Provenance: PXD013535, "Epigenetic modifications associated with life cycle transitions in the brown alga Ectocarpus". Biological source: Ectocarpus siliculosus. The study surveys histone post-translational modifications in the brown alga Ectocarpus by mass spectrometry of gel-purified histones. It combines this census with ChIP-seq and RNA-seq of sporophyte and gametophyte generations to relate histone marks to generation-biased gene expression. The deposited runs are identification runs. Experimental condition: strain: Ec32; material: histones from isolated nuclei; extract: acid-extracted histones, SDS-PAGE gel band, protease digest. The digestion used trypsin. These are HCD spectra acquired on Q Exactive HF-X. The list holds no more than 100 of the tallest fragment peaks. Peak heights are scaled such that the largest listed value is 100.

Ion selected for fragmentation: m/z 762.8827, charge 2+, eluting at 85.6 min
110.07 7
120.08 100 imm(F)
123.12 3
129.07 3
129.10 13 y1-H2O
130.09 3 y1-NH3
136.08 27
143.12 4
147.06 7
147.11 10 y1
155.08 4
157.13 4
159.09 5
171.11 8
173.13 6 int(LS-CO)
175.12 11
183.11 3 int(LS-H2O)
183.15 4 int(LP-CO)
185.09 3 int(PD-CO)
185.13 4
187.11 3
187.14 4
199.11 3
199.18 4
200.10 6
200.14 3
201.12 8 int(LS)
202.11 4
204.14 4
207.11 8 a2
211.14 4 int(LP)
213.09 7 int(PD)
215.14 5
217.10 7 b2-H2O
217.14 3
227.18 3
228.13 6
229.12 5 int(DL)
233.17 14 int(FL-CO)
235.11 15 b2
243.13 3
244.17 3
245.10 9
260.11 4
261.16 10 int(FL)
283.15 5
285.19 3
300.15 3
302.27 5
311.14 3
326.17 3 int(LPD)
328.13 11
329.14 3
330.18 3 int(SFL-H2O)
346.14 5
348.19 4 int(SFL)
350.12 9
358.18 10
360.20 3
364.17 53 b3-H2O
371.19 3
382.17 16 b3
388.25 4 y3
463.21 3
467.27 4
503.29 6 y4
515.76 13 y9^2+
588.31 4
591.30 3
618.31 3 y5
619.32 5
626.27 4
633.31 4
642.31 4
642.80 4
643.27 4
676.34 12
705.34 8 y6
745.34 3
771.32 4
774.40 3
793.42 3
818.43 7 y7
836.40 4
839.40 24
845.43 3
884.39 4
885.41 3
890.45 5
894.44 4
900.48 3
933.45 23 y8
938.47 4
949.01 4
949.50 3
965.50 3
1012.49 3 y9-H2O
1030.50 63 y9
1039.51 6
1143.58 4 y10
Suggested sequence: FSFLPDLSDDQIK (0.99)
Modifications: none
Error: +0.0 ppm
Cleavages seen: 10 of 12
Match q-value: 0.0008
Protein's organism: Ectocarpus siliculosus
Specificity: one end was not made by the enzyme
Residues the ladder does not order: F1-S2, Q11-I12